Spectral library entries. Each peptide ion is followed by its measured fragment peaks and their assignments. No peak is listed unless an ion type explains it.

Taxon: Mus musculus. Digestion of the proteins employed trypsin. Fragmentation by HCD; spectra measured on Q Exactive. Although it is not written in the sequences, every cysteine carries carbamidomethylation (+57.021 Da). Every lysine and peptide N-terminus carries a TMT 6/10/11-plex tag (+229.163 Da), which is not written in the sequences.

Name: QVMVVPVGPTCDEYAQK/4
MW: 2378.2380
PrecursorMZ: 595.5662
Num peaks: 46
101.071 5 imm Q
102.055 8 imm E
104.053 11 imm M
133.043 8 imm C(cam)
136.075 86 imm Y
155.081 8 int(GP)
169.133 28 int(VP-CO)
171.112 6 int(PT-CO)
181.097 4 int(PT-H2O)
197.128 10 int(VP)
199.107 5 int(PT)
200.103 3 int(AQ)
230.170 34 intact tag
238.118 5 int(GPT-H2O)
244.157 9 y_2-NH3++
245.076 6 int(DE)
254.149 12 int(PVG)
256.129 8 int(GPT)
276.064 7 int(CD)
330.233 4 a_1
358.228 26 b_1
376.275 72 y_1
405.107 7 int(CDE)
429.302 6 a_2
434.239 3 y_5++
452.249 4 int(PVGPT)
457.296 51 b_2
474.164 9 int(PTCD)
486.324 5 y_2-H2O
487.306 19 y_2-NH3
504.333 55 y_2
558.344 4 y_3-NH3
560.342 6 a_3
575.370 50 y_3
588.336 100 b_3
603.206 3 int(PTCDE)
659.409 11 a_4
687.404 95 b_4
738.433 18 y_4
758.480 4 a_5
786.472 45 b_5
867.474 7 y_5
982.499 7 y_6
982.593 3 b_7
1142.535 5 y_7
1243.577 3 y_8
Posterior probability: 99%

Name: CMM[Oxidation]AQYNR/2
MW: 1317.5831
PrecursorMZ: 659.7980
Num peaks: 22
101.071 4 imm Q
112.087 8 imm R-NH3
136.076 23 imm Y
158.092 4 y_1-NH3
175.119 29 y_1
230.170 25 intact tag
272.135 10 y_2-NH3
362.205 10 a_1
390.200 16 b_1
435.197 5 y_3-NH3
452.225 4 y_3
521.241 11 b_2
604.277 14 b_3-CH4SO
627.799 100 parent-CH4SO++
651.321 8 y_5
668.274 3 b_3
675.315 12 b_4-CH4SO
734.358 7 y_6-CH4SO
803.373 19 b_5-CH4SO
865.395 7 y_7-CH4SO
867.367 4 b_5
966.431 3 b_6-CH4SO
Posterior probability: 98%